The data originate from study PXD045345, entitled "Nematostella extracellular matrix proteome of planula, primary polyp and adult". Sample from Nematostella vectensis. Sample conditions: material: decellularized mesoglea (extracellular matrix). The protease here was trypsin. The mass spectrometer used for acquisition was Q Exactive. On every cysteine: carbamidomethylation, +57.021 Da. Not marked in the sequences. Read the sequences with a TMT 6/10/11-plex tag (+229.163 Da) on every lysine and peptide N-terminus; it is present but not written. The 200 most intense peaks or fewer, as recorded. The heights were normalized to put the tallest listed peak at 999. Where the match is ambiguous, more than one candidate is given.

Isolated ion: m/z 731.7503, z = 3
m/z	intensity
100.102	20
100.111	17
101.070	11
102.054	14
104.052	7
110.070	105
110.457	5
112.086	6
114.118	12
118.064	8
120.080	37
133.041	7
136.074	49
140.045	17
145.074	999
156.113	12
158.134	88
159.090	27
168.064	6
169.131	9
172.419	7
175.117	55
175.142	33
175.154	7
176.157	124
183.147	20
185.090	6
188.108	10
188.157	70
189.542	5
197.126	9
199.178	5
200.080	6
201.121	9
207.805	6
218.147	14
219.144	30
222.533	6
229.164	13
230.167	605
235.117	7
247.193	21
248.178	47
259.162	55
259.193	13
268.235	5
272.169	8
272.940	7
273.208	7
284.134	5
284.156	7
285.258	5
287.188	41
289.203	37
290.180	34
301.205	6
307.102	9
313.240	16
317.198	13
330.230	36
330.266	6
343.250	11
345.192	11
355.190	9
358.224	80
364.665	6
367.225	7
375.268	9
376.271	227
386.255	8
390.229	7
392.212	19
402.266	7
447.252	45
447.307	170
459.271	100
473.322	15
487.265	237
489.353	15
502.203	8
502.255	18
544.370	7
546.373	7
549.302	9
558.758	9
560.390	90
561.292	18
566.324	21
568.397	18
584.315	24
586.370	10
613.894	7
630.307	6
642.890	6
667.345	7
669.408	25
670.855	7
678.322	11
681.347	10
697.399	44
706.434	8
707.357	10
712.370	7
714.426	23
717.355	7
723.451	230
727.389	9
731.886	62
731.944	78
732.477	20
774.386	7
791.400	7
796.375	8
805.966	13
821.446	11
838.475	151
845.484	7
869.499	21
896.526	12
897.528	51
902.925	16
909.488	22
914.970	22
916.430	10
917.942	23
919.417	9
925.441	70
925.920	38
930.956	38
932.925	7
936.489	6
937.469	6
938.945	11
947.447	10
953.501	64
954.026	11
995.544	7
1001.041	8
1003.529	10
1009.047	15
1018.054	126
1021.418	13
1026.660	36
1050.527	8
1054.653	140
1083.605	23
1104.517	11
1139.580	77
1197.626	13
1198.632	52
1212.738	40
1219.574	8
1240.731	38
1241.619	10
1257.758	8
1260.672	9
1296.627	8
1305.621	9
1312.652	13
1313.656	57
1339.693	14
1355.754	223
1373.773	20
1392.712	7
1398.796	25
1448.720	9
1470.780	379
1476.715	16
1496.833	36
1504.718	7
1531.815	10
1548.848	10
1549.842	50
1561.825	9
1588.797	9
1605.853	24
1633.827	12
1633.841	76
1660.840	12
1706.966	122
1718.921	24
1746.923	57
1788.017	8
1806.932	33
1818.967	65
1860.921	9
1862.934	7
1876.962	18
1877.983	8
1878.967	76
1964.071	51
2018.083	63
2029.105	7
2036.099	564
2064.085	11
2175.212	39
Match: GAEPLKWDDYLAK
Conf.: secure
Other candidates: none
Mods: only the fixed ones; Elemental formula: C94[13C]12H164N19[15N]3O27; Theoretical neutral mass: 2192.2450 Da; Mass error: -7.3 ppm; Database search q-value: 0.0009; Taxon: Nematostella vectensis; Cleavage: one end was not made by the enzyme; Residues whose order the peaks leave open: none
Annotated peaks:
mz,ion
376.271,y(1) +K
447.307,y(2) +A
560.390,y(3) +L
723.451,y(4) +Y
838.475,y(5) +D
953.501,y(6) +D
1139.580,y(7) +W
1496.833,y(8) +K
1706.966,y(10) +PL
954.026,y(12)++ +AE
287.188,b(1) +G
358.224,b(2) +A
487.265,b(3) +E
584.315,b(4) +P
697.399,b(5) +L
1054.653,b(6) +K
1240.731,b(7) +W
1355.754,b(8) +D
1470.780,b(9) +D
1633.841,b(10) +Y
1746.923,b(11) +L
909.488,b(12)++ +A
821.446,y(5)-NH3
561.292,y(7)-H2O++
1818.967,y(11)-NH3
259.193,a(1)
330.230,a(2)
459.271,a(3)
669.408,a(5)
1026.660,a(6)
1212.738,a(7)
1605.853,a(10)
1718.921,a(11)
568.397,internal-PLK
774.386,internal-KWDD
869.499,internal-PLKWD
102.054,imm E
136.074,imm Y
159.090,imm W
230.167,tag ion